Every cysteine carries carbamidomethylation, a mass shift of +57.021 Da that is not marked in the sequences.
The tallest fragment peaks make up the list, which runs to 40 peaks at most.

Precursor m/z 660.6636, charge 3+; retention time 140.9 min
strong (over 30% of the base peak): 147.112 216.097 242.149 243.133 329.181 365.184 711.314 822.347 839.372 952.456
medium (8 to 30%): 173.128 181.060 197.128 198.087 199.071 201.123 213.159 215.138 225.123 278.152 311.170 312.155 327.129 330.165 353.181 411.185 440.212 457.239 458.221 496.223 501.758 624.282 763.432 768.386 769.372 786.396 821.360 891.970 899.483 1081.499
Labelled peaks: 147.112 [y1] | 278.152 [y2] | 365.184 [y3] | 496.223 [y4] | 624.282 [y5] | 711.314 [y6] | 839.372 [y7] | 952.456 [y8] | 1081.499 [y9] | 216.097 [b2] | 329.181 [b3] | 457.239 [b4] | 786.396 [b7] | 899.483 [b8] | 821.360 [y7-18] | 822.347 [y7-17] | 411.185 [y7-18^2] | 198.087 [b2-18] | 199.071 [b2-17] | 311.170 [b3-18] | 312.155 [b3-17] | 440.212 [b4-17] | 768.386 [b7-18] | 769.372 [b7-17] | 173.128 [internal SL-28] | 201.123 [internal SL] | 215.138 [internal LE-28] | 225.123 [internal LE-18] | 242.149 [internal QL] | 243.133 [internal LE] | 330.165 [internal SLE] | 458.221 [internal QSLE]
Proposed peptide: SQLQSLEIELQSQMSMK - very high
Modifications: none
Molecular formula: C82H142N22O30S2
Calculated mass: 1978.9704 Da
Precursor mass error: -0.7 ppm
Bonds covered: 13 of 16
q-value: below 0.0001
Protein's organism: Sparus aurata
Residues the ladder does not order: S1-Q2, S5-E7

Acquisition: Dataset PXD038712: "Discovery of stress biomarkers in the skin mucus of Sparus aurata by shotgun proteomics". Organism of origin: Sparus aurata. Sample details: material: skin mucus; treatment: hypoxia. For digestion, trypsin was used. Measured on Q Exactive.